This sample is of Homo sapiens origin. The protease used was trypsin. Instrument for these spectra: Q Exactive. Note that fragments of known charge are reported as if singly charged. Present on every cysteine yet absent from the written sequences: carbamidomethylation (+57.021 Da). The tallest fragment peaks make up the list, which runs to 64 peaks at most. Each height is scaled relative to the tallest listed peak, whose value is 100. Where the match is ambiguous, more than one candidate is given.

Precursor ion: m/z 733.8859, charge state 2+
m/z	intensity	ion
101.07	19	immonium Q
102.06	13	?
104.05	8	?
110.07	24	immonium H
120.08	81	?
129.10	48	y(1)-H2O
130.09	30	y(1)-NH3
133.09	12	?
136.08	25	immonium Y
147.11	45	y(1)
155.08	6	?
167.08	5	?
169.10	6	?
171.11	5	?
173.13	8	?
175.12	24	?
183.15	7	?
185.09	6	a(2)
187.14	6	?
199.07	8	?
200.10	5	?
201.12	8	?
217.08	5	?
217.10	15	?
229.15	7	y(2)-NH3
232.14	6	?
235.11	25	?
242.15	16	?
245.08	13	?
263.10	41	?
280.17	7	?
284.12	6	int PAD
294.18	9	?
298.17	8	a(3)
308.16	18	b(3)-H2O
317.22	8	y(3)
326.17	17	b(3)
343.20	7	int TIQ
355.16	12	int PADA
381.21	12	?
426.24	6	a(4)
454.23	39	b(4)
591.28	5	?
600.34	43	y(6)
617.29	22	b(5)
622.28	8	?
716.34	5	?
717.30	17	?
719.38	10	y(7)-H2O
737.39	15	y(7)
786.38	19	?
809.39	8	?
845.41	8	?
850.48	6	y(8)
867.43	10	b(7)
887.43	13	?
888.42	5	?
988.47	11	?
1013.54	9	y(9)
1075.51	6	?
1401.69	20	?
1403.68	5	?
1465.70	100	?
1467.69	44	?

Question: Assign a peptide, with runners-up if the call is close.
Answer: [Gln->pyro-Glu]-QTIQYIHPADAVK
Confidence: 0.99